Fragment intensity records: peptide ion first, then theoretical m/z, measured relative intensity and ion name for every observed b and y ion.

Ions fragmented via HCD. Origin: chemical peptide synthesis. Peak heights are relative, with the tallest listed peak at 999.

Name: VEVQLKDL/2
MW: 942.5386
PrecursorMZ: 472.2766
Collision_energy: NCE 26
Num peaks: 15
132.102 330 y1
229.118 999 b2
247.129 110 y2
328.187 120 b3
358.221 210 y6^2
375.224 240 y3
406.729 80 b7^2
456.245 60 b4
488.308 340 y4
569.329 60 b5
616.366 310 y5
697.424 60 b6
715.435 989 y6
812.451 190 b7
844.477 390 y7

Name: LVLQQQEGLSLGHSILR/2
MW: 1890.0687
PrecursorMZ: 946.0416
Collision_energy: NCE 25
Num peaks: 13
175.119 143 y1
213.160 285 b2
488.319 285 y4
625.378 143 y5
682.399 571 y6
783.423 285 y14^2
795.484 143 y7
839.965 999 y15^2
882.516 571 y8
1052.621 428 y10
1181.664 428 y11
1309.722 428 y12
1437.781 285 y13

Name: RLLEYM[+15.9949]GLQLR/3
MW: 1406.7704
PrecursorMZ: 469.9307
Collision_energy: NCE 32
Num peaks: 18
175.119 150 y1
256.663 10 b4^2
270.192 40 b2
288.203 100 y2
367.205 20 y6^2
383.277 160 b3
411.713 30 b6^2
416.262 430 y3
440.223 10 b7^2
448.737 10 y7^2
512.319 729 b4
529.346 120 y4
586.367 999 y5
617.337 20 b10^2
675.382 589 b5
733.403 80 y6
822.418 20 b6
879.439 90 b7

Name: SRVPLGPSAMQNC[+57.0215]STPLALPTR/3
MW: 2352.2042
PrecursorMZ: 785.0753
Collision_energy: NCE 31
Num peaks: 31
175.119 150 y1
244.140 90 b2
343.209 200 b3
354.214 20 b7^2
373.219 539 y3
384.242 170 y7^2
433.248 110 b9^2
486.303 210 y4
498.768 30 b10^2
553.346 240 b5
557.341 240 y5
562.798 50 b11^2
610.367 200 b6
619.819 80 b12^2
670.425 90 y6
679.348 20 y12^2
699.834 80 b13^2
767.477 999 y7
793.874 30 b15^2
794.452 80 b8
865.489 220 b9
868.525 120 y8
955.557 300 y9
996.530 180 b10
1115.588 150 y10
1124.588 130 b11
1229.631 180 y11
1238.631 90 b12
1357.689 50 y12
1559.767 20 y14
1586.741 60 b15

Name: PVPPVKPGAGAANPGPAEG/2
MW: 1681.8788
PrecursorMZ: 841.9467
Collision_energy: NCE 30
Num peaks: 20
197.128 110 b2
205.082 20 y2
276.119 20 y3
294.181 80 b3
373.172 320 y4
430.193 70 y5
490.302 20 b5
527.246 999 y6
578.827 30 b13^2
618.397 50 b6
641.289 50 y7
743.886 569 y17^2
772.472 20 b8
1042.604 50 b12
1065.496 80 y13
1156.647 300 b13
1193.591 20 y14
1310.722 70 b15
1389.712 40 y16
1486.765 100 y17

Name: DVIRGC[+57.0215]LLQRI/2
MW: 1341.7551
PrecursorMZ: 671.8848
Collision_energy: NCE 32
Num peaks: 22
132.102 40 y1
215.103 190 b2
288.203 50 y2
328.187 30 b3
351.174 10 b6^2
407.716 30 b7^2
416.262 60 y3
464.258 20 b8^2
484.288 110 b4
508.295 50 y8^2
528.287 10 b9^2
529.346 60 y4
541.309 30 b5
564.837 70 y9^2
606.338 320 b10^2
614.371 999 y10^2
701.340 60 b6
802.460 30 y6
814.424 120 b7
859.482 200 y7
927.508 130 b8
1055.567 70 b9

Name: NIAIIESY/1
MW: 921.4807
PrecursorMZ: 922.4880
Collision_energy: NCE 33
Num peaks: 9
182.081 40 y1
228.134 619 b2
269.113 60 y2
299.171 999 b3
398.156 20 y3
412.255 430 b4
511.240 20 y4
525.340 50 b5
654.382 20 b6

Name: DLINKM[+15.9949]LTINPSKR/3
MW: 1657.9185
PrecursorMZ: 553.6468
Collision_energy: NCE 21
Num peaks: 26
175.119 100 y1
229.118 549 b2
244.153 200 y4^2
301.174 275 y5^2
342.202 175 b3
357.716 200 y6^2
366.191 25 b6^2
390.246 25 y3
408.240 100 y7^2
422.733 50 b7^2
473.257 475 b8^2
487.299 899 y4
529.799 125 b9^2
538.300 125 y9^2
586.821 200 b10^2
601.342 899 y5
602.348 325 y10^2
659.369 999 y11^2
714.426 250 y6
715.911 949 y12^2
731.376 75 b6
815.473 75 y7
844.460 100 b7
945.507 225 b8
1058.591 75 b9
1172.634 25 b10

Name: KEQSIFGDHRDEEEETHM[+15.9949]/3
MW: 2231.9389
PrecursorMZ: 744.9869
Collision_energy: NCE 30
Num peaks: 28
166.053 250 y1
258.145 80 b2
303.112 290 y2
386.203 80 b3
404.160 180 y3
473.235 30 b4
533.202 30 y4
586.320 90 b5
596.233 20 y9^2
599.802 20 b10^2
662.245 20 y5
664.762 999 y10^2
721.837 20 b12^2
733.388 10 b6
750.786 90 y12^2
786.358 40 b13^2
791.288 10 y6
824.321 150 y13^2
850.879 70 b14^2
880.863 50 y14^2
905.436 350 b8
915.400 180 b15^2
920.330 10 y7
924.379 120 y15^2
965.924 170 b16^2
988.408 100 y16^2
1034.454 50 b17^2
1052.929 110 y17^2

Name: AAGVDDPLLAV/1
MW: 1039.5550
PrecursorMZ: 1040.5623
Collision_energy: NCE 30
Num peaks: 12
143.081 70 b2
189.123 50 y2
200.103 150 b3
299.171 290 b4
302.207 160 y3
414.198 240 b5
512.344 909 y5
529.225 669 b6
626.278 150 b7
739.362 999 b8
852.446 969 b9
923.483 300 b10

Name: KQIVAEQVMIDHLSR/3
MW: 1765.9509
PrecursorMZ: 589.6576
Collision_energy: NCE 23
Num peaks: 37
175.119 112 y1
256.651 153 y4^2
257.161 82 b2
262.151 102 y2
314.164 92 y5^2
335.200 71 b6^2
370.245 153 b3
370.706 92 y6^2
375.235 71 y3
399.229 153 b7^2
436.226 265 y7^2
448.764 122 b8^2
469.313 112 b4
485.761 133 y8^2
512.294 204 y4
514.284 92 b9^2
540.350 82 b5
549.790 122 y9^2
570.826 20 b10^2
614.311 71 y10^2
627.321 408 y5
628.339 112 b11^2
649.830 336 y11^2
669.393 204 b6
696.869 82 b12^2
699.364 428 y12^2
740.405 510 y6
753.411 82 b13^2
755.906 846 y13^2
797.452 387 b7
819.935 999 y14^2
871.445 642 y7
896.520 306 b8
970.514 204 y8
1027.560 122 b9
1098.572 31 y9
1298.652 31 y11